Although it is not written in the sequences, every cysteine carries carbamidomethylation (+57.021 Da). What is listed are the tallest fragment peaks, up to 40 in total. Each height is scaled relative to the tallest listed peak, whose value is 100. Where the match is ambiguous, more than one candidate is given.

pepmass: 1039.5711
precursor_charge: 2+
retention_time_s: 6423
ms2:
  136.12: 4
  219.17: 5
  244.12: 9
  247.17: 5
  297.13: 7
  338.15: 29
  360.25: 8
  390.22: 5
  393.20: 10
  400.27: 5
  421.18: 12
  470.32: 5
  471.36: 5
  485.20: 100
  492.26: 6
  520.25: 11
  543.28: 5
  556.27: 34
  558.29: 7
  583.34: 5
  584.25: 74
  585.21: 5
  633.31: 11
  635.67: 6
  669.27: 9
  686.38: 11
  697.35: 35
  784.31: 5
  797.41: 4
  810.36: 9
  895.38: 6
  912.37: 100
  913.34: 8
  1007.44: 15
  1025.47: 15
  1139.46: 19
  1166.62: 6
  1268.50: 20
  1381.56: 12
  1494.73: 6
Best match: [Gln->pyro-Glu]-QLLM[Oxidation]VLLENIPEQSARPK
How sure: secure, 99%
Calculated monoisotopic mass: 2077.1242 Da; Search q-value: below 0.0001; Precursor neutral mass: 2077.128 Da
Annotated peaks: y8 (912.37); b4 (485.20); b5 (584.25); b6 (697.35); a5 (556.27); b3 (338.15); y11 (1268.50); y10 (1139.46); y9 (1025.47); y9-H2O (1007.44); y12 (1381.56); y6 (686.38); b7 (810.36); y2 (244.12); y6-NH3 or a6 (669.27); y8 isotope (913.34); y5 (558.29); y13 (1494.73); y8-NH3 (895.38); b10 (1166.62); y4 (471.36); y3 (400.27); b5 isotope (585.21)

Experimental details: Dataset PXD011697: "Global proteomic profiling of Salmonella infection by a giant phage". The origin of the sample is Salmonella phage SPN3US. Recorded for this sample: material: cells; medium: M9CA medium with glucose. The proteins had been digested by trypsin. The measurements were made on Orbitrap Fusion Lumos. Fragment masses are of low resolution, good to about 0.5 m/z.